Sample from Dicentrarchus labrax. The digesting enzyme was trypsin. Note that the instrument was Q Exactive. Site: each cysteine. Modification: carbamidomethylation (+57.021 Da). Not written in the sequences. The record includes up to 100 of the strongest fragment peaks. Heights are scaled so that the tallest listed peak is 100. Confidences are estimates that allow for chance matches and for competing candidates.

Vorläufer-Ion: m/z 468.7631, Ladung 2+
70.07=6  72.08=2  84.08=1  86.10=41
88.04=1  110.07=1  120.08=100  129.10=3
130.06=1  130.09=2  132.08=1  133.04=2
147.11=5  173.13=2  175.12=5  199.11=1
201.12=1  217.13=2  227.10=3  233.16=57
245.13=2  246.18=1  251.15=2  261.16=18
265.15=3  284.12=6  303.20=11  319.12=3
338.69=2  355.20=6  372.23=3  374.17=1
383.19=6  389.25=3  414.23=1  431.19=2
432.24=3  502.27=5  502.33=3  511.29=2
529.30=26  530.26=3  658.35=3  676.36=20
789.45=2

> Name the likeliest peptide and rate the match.
FLFPEGVK (0.99)

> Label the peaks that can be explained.
70.07 (imm(P)); 72.08 (imm(V)); 84.08 (imm(K-NH3)); 86.10 (imm(L/I)); 120.08 (imm(F)); 129.10 (y1-H2O); 130.09 (y1-NH3); 147.11 (y1); 199.11 (internal-PE-CO); 217.13 (internal-FP-CO); 227.10 (internal-PE); 233.16 (a2); 245.13 (internal-FP); 246.18 (y2); 261.16 (b2); 265.15 (y5^2+); 284.12 (internal-PEG); 303.20 (y3); 338.69 (y6^2+); 374.17 (internal-FPE); 383.19 (internal-PEGV); 414.23 (y4-H2O); 431.19 (internal-FPEG); 432.24 (y4); 511.29 (y5-H2O); 529.30 (y5); 658.35 (y6-H2O); 676.36 (y6); 789.45 (y7)